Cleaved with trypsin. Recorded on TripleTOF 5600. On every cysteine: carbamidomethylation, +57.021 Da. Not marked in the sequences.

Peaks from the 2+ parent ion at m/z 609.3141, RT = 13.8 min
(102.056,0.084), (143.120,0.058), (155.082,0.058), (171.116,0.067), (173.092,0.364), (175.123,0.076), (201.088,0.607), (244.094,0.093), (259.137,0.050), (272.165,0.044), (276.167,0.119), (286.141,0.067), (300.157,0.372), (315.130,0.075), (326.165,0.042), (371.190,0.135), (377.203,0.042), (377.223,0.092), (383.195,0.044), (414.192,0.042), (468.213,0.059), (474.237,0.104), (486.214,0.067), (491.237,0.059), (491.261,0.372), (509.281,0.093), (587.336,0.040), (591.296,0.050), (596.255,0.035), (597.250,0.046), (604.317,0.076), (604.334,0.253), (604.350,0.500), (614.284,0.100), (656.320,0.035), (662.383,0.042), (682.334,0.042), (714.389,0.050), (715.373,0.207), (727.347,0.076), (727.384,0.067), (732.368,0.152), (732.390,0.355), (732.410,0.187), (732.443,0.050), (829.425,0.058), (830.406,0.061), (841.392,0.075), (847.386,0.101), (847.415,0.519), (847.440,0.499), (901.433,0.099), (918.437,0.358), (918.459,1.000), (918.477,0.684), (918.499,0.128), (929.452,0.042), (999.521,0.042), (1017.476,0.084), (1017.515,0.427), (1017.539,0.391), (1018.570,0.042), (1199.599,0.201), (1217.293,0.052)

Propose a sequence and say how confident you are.
AEVADQINTTR (0.90)

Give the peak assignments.
918.46 y8, 201.09 b2, 847.42 y7, 1017.54 y9, 300.16 b3, 491.26 y4, 173.09 a2, 604.33 y5, 715.37 y6-NH3, 732.41 y6, 371.19 b4, 276.17 y2, 474.24 y4-NH3, 614.28 b6, 901.43 y8-NH3, 244.09 internal DQ, 509.28 y9²⁺, 377.22 y3, 102.06 imm. E, 175.12 y1, 727.35 b7, 315.13 internal ADQ, 841.39 b8, 171.12 internal VA, 286.14 internal VAD, 486.21 b5, 830.41 y7-NH3, 468.21 b5-H2O, 143.12 internal VA-CO, 829.43 y7-H2O, 259.14 y2-NH3, 714.39 y6-H2O, 597.25 b6-NH3, 272.17 a3, 999.52 y9-H2O, 587.34 y5-NH3, 596.26 b6-H2O

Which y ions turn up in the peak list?
y1, y2, y3, y4, y5, y6, y7, y8 and y9.

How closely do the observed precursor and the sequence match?
A theoretical m/z of 609.3097 puts the error at +7.3 ppm.

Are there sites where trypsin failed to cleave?
Missed sites: 0.